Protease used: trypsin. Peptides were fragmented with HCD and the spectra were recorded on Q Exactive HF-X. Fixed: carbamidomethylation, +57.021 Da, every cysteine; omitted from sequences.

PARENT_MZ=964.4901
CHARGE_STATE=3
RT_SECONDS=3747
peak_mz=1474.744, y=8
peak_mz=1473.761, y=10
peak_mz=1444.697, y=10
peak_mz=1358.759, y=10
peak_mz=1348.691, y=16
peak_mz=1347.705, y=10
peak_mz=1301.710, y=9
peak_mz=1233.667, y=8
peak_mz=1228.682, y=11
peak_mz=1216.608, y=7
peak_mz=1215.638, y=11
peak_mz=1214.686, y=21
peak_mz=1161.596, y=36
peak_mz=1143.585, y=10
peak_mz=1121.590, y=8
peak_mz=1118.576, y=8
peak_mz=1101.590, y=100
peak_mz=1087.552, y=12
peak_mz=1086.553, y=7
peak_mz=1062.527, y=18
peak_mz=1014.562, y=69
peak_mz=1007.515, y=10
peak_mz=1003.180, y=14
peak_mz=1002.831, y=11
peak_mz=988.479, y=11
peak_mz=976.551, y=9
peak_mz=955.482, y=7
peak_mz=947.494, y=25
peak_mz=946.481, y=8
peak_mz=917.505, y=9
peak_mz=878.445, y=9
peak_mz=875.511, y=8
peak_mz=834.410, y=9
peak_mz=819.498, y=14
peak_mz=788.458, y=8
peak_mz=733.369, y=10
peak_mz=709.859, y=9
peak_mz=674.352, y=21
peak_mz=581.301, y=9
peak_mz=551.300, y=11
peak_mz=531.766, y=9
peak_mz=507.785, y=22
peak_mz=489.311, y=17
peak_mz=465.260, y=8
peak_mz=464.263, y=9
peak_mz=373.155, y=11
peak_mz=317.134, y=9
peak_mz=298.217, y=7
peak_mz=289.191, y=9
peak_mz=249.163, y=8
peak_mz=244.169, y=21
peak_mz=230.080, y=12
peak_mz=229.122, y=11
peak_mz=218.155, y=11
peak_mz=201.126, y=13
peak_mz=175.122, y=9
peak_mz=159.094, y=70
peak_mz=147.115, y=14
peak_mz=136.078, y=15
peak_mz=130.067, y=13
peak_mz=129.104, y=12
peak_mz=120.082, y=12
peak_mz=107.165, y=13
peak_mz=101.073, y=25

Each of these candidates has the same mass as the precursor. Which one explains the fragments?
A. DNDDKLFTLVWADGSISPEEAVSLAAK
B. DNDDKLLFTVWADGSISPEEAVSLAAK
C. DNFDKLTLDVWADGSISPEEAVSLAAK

C, DNFDKLTLDVWADGSISPEEAVSLAAK. A count of matched b and y ions gives 18 for A, 18 for B and 20 for C.

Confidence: 90%
Peak identities: imm F (120.082); y1-H2O (129.104); y1 (147.115); imm W (159.094); y2-NH3 (201.126); y2 (218.155); int(LD) (229.122); b2 (230.080); y3 (289.191); int(WAD) (373.155); y5 (489.311); y10^2 (507.785); b9^2 (531.766); y11^2 (551.300); b10^2 (581.301); b12^2 (709.859); b6 (733.369); y8 (788.458); b7 (834.410); y9 (917.505); b8 (947.494); y10 (1014.562); b9 (1062.527); y11 (1101.590); b10-H2O (1143.585); b10 (1161.596); y12 (1214.686); y13 (1301.710); y15 (1473.761)